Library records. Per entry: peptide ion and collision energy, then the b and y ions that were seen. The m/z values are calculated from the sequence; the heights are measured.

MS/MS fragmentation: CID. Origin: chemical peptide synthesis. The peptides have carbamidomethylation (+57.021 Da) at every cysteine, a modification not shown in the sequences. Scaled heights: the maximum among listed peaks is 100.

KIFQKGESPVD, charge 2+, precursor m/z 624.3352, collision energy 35
m/z 233.113, intensità 3 y2; m/z 242.186, intensità 7 b2; m/z 330.166, intensità 8 y3; m/z 351.719, intensità 2 b6²⁺
m/z 389.255, intensità 5 b3; m/z 416.240, intensità 2 b7²⁺; m/z 417.198, intensità 10 y4; m/z 430.211, intensità 7 y8²⁺
m/z 459.756, intensità 5 b8²⁺; m/z 503.746, intensità 30 y9²⁺; m/z 508.282, intensità 12 b9²⁺; m/z 517.313, intensità 13 b4
m/z 546.241, intensità 10 y5; m/z 557.816, intensità 100 b10²⁺; m/z 560.288, intensità 15 y10²⁺; m/z 603.262, intensità 50 y6
m/z 645.408, intensità 10 b5; m/z 702.430, intensità 7 b6; m/z 731.357, intensità 12 y7; m/z 831.472, intensità 17 b7
m/z 859.416, intensità 7 y8; m/z 918.504, intensità 20 b8; m/z 1006.484, intensità 20 y9; m/z 1015.557, intensità 7 b9
m/z 1114.625, intensità 2 b10; m/z 1119.568, intensità 10 y10

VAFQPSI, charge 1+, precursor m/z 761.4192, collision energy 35
m/z 219.134, intensità 2 y2; m/z 316.187, intensità 48 y3; m/z 318.181, intensità 15 b3; m/z 444.245, intensità 11 y4
m/z 446.240, intensità 100 b4; m/z 543.293, intensità 8 b5; m/z 591.314, intensità 11 y5; m/z 630.325, intensità 13 b6

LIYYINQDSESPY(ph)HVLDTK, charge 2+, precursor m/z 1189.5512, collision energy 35
m/z 363.187, intensità 3 y3; m/z 390.239, intensità 5 b3; m/z 476.271, intensità 6 y4; m/z 553.302, intensità 15 b4
m/z 570.260, intensità 1 y9²⁺; m/z 575.340, intensità 5 y5; m/z 666.386, intensità 10 b5; m/z 712.399, intensità 10 y6
m/z 735.811, intensità 3 y12²⁺; m/z 780.429, intensità 7 b6; m/z 799.840, intensità 1 y13²⁺; m/z 856.862, intensità 11 y14²⁺
m/z 902.385, intensità 2 b14²⁺; m/z 908.488, intensità 8 b7; m/z 913.404, intensità 10 y15²⁺; m/z 951.919, intensità 1 b15²⁺
m/z 955.428, intensità 4 y7; m/z 994.935, intensità 24 y16²⁺; m/z 1008.461, intensità 6 b16²⁺; m/z 1023.515, intensità 16 b8
m/z 1052.481, intensità 36 y8; m/z 1065.975, intensità 9 b17²⁺; m/z 1076.467, intensità 50 y17²⁺; m/z 1110.547, intensità 6 b9
m/z 1116.498, intensità 13 b18²⁺; m/z 1133.009, intensità 3 y18²⁺; m/z 1139.513, intensità 100 y9; m/z 1239.589, intensità 8 b10
m/z 1268.556, intensità 2 y10; m/z 1326.621, intensità 11 b11; m/z 1355.588, intensità 37 y11; m/z 1423.674, intensità 1 b12
m/z 1470.615, intensità 20 y12; m/z 1666.704, intensità 2 b13; m/z 1712.716, intensità 19 y14; m/z 1803.763, intensità 4 b14
m/z 1825.800, intensità 5 y15; m/z 1902.831, intensità 11 b15; m/z 1988.864, intensità 2 y16

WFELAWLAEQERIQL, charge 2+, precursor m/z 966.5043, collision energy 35
m/z 334.155, intensità 1 b2; m/z 373.245, intensità 3 y3; m/z 463.198, intensità 3 b3; m/z 529.346, intensità 16 y4
m/z 576.282, intensità 3 b4; m/z 647.319, intensità 10 b5; m/z 658.388, intensità 14 y5; m/z 780.386, intensità 21 b12²⁺
m/z 786.447, intensità 15 y6; m/z 799.930, intensità 1 y13²⁺; m/z 833.398, intensità 12 b6; m/z 836.928, intensità 20 b13²⁺
m/z 873.465, intensità 4 y14²⁺; m/z 900.957, intensità 100 b14²⁺; m/z 915.489, intensità 16 y7; m/z 946.482, intensità 13 b7
m/z 986.527, intensità 25 y8; m/z 1017.519, intensità 9 b8; m/z 1099.611, intensità 13 y9; m/z 1146.562, intensità 9 b9
m/z 1274.620, intensità 11 b10; m/z 1285.690, intensità 20 y10; m/z 1356.727, intensità 7 y11; m/z 1403.663, intensità 12 b11
m/z 1469.811, intensità 3 y12; m/z 1559.764, intensità 10 b12; m/z 1598.854, intensità 1 y13; m/z 1672.848, intensità 34 b13